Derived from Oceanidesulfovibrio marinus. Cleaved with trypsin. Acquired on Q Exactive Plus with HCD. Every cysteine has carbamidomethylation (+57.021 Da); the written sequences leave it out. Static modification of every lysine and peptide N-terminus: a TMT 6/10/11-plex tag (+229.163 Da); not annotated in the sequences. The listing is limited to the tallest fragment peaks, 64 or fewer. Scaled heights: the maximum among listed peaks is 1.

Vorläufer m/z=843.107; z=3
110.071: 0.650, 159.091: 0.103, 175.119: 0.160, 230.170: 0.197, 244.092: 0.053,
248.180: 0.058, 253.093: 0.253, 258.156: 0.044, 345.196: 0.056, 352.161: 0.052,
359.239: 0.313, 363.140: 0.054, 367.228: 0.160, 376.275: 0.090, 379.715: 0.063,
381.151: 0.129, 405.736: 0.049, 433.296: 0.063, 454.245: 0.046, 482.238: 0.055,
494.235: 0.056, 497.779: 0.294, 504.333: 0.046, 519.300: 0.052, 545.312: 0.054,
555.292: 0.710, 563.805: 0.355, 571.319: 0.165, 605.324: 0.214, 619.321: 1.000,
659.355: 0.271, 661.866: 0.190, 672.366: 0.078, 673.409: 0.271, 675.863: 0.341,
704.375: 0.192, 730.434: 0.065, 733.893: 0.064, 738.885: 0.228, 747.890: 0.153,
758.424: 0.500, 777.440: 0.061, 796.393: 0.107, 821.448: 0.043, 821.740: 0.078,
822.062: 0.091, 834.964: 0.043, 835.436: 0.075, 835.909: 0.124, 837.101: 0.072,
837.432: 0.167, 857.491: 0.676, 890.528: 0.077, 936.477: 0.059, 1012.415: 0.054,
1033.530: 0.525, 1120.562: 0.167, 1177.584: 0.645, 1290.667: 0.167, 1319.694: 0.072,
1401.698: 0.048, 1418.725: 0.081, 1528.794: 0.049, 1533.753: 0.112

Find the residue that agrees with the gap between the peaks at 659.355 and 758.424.
Taking the difference yields 99.069, in agreement with valine (V), residue mass 99.068.

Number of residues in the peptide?
It has 21 residues.

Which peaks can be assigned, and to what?
| m/z | ion |
|---|---|
| 110.071 | imm(H) |
| 175.119 | y1 |
| 230.170 | whole tag |
| 244.092 | DQ internal |
| 253.093 | HD internal |
| 345.196 | b1 |
| 352.161 | VHD internal |
| 359.239 | y3 |
| 381.151 | HDQ internal |
| 494.235 | HDQI internal |
| 497.779 | b7^2 |
| 545.312 | b3 |
| 555.292 | b8^2 |
| 571.319 | y5 |
| 619.321 | b9^2 |
| 659.355 | b4 |
| 672.366 | y6 |
| 675.863 | b10^2 |
| 704.375 | b11^2 |
| 730.434 | a5 |
| 738.885 | b12-H2O^2 |
| 747.890 | b12^2 |
| 758.424 | b5 |
| 835.436 | y7 |
| 835.909 | y15^2 |
| 837.101 | precursor-H2O^3 |
| 837.432 | precursor-NH3^3 |
| 857.491 | b6 |
| 936.477 | y8 |
| 1033.530 | y9 |
| 1120.562 | y10 |
| 1177.584 | y11 |
| 1290.667 | y12 |
| 1401.698 | y13-NH3 |
| 1418.725 | y13 |
| 1533.753 | y14 |

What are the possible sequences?
DSLNVVHDQIGSPTYTPDLAR
Match confidence: 0.99
Alternatives: nothing close

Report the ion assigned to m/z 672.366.
The ion y6 gives the peak at m/z 672.366; it corresponds to the last 6 residues (TPDLAR), charge 1+.

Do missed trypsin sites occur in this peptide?
No missed sites.

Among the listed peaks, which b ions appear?
b1, b3, b4, b5, b6, b7, b8, b9, b10, b11 and b12.

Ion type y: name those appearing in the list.
y1, y3, y5, y6, y7, y8, y9, y10, y11, y12, y13, y14 and y15.